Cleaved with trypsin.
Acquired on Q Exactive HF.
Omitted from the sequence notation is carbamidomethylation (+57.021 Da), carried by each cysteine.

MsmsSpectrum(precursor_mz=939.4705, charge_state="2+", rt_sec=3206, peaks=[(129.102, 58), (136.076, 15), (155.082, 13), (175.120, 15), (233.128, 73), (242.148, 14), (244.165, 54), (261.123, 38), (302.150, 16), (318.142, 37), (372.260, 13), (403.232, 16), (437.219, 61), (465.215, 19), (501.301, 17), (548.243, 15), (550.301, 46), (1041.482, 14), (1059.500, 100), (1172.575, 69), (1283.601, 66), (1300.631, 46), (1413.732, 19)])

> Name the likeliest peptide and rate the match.
FGPYLQLGEAEGDEKPK, confident, 99%

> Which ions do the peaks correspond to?
129.10,y1-H2O
136.08,Imm-Y
155.08,internal-GP
233.13,internal-PY-CO
242.15,internal-LQ
244.17,y2
261.12,internal-PY
302.15,b3
318.14,internal-GPY
372.26,y3
437.22,y8 2+
465.22,b4
501.30,y4
1041.48,y10-H2O
1059.50,y10
1172.58,y11
1283.60,y12-NH3
1300.63,y12
1413.73,y13

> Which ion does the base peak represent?
m/z 1059.500: y10, the last 10 residues (GEAEGDEKPK), charge 1+.

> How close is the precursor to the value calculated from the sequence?
The error is +3.1 ppm relative to the theoretical m/z of 939.4676.

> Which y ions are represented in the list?
y2, y3, y4, y8, y10, y11, y12 and y13.

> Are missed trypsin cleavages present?
No missed sites.